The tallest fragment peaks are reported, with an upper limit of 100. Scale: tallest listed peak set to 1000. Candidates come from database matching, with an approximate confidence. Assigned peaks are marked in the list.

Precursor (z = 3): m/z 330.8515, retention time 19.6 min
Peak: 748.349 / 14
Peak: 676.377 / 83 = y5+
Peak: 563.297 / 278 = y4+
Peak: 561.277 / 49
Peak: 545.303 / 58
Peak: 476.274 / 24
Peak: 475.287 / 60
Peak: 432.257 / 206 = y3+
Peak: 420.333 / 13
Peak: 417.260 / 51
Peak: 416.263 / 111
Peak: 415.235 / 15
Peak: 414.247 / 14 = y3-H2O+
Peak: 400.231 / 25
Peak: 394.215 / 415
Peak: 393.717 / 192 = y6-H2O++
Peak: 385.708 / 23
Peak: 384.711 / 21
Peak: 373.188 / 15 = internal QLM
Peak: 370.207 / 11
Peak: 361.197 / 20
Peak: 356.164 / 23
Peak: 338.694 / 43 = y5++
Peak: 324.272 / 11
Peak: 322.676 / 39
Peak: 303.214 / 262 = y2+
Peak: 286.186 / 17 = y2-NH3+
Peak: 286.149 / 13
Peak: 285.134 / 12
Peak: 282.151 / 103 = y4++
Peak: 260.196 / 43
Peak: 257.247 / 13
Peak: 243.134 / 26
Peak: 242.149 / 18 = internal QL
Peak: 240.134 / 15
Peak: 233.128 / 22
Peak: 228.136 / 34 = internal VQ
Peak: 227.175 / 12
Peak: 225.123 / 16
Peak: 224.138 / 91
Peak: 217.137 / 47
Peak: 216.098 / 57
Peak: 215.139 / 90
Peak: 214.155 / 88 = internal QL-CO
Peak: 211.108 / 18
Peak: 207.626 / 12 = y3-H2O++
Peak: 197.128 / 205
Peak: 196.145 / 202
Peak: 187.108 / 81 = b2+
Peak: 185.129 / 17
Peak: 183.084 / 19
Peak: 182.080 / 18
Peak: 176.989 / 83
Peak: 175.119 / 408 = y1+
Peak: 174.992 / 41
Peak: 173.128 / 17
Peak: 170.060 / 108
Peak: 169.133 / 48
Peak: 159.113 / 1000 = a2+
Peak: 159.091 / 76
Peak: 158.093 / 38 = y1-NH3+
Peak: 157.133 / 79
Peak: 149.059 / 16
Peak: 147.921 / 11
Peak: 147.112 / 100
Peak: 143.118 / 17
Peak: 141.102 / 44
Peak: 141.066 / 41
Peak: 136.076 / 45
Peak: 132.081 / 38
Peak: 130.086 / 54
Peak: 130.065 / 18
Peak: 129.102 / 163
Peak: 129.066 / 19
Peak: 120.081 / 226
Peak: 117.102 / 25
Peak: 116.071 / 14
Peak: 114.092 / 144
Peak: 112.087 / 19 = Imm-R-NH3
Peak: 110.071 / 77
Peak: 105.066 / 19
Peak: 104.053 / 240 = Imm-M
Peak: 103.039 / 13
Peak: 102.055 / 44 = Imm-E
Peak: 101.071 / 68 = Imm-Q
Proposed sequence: SVQLMEKR
Confidence: firm
Modified residues: none
Calculated mass: 989.5328 Da
Matched intensity: 49%
Cleavages seen: 6 of 7
Species: Bos taurus
Order not shown by the fragments: S1-V2

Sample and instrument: The material is from Oryza sativa. The sample: material: etiolated seedlings; treatment: ethylene; dose: 10 μL/L; time: 8 h ethylene, 2-day-old seedlings; extract: GFP-Trap immunoprecipitation. Peptides were generated by digestion with trypsin. Run on Q Exactive.